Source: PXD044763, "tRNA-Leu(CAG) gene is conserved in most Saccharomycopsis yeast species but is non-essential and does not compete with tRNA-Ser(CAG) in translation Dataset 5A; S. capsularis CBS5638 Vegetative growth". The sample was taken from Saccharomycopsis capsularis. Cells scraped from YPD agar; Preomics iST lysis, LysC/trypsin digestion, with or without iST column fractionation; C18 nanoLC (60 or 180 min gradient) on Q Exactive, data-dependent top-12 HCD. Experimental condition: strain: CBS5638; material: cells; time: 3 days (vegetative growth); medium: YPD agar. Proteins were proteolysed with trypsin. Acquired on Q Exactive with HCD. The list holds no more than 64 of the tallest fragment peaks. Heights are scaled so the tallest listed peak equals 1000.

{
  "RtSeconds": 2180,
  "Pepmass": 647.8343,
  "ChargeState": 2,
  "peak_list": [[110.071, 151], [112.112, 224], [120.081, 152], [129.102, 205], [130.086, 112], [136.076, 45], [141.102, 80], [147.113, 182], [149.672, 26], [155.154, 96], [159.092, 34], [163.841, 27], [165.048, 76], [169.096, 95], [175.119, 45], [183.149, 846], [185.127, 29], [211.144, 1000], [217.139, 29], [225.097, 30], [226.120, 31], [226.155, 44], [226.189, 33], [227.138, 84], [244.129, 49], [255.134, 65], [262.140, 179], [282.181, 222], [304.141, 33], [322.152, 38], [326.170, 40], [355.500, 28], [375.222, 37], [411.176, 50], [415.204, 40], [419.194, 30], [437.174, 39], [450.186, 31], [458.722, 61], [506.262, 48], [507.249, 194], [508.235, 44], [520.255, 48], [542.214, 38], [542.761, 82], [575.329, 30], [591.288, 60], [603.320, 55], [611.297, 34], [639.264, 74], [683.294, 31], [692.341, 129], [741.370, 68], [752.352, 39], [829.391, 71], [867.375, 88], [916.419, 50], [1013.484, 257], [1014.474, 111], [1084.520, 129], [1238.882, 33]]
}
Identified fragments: y1 +K = 147.113, y2 +D = 262.140, y3 +L = 375.222, y4 +M = 506.262, y5 +W = 692.341, y6 +H = 829.391, y6++ = 415.204, y7 +S = 916.419, y7++ = 458.722, y8 +P = 1013.484, y8++ = 507.249, y9 +A = 1084.520, y9++ = 542.761, b2 +[Delta:H(2)C(2)]-LA = 211.144, b3 +A = 282.181, b6 +PSH = 603.320, y1-H2O = 129.102, y1-NH3 = 130.086, y2-H2O = 244.129, a1 = 112.112, a2 = 183.149, a6 = 575.329, internal-AP-CO = 141.102, internal-AP = 169.096, internal-SH = 225.097, internal-PSH-H2O = 304.141, internal-PSH = 322.152, internal-SHW = 411.176, internal-SHWM = 542.214, internal-PSHWM = 639.264, internal-PSHWML = 752.352, immonium H = 110.071, immonium W = 159.092
Potential peptides:
  [Delta:H(2)C(2)]-LAAPSHWMLDK, 0.65
Neutral mass: 1293.654 Da